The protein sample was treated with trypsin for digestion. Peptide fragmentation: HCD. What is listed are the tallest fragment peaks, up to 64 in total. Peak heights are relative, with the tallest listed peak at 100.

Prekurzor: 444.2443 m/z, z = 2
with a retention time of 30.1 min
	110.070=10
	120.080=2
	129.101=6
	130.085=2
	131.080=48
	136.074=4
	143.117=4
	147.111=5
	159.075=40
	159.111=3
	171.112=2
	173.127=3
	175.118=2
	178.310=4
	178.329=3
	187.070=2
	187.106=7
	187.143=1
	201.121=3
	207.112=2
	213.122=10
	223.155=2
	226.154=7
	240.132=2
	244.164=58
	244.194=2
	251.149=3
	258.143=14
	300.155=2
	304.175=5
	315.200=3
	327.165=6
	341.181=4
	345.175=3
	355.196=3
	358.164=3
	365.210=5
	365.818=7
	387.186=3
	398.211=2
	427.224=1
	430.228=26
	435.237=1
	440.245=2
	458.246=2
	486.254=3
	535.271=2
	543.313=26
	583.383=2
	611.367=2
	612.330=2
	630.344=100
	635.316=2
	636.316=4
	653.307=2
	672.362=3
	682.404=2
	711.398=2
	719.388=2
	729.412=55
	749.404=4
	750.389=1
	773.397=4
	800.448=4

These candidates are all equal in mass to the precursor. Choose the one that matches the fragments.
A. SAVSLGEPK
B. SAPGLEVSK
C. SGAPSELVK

A
How many b and y ions does each candidate match? 11 for A, 5 for B and 2 for C.

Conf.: confident
Ions assigned: y1 147.111 | y2 244.164 | y4 430.228 | y5 543.313 | y6 630.344 | y7 729.412 | y7++ 365.210 | y8 800.448 | b2 159.075 | b3 258.143 | b4 345.175 | y1-H2O 129.101 | y1-NH3 130.085 | y2-H2O 226.154 | y3-H2O 355.196 | y6-H2O 612.330 | y7-H2O 711.398 | b3-H2O 240.132 | b4-H2O 327.165 | b5-H2O 440.245 | a2 131.080 | prec-H2O++ 435.237 | int(AV-CO) 143.117 | int(VS-CO) 159.111 | int(AV) 171.112 | int(SL-CO) 173.127 | int(GE) 187.070 | int(VS) 187.106 | int(SL) 201.121 | int(LGE) 300.155 | int(SLGE) 387.186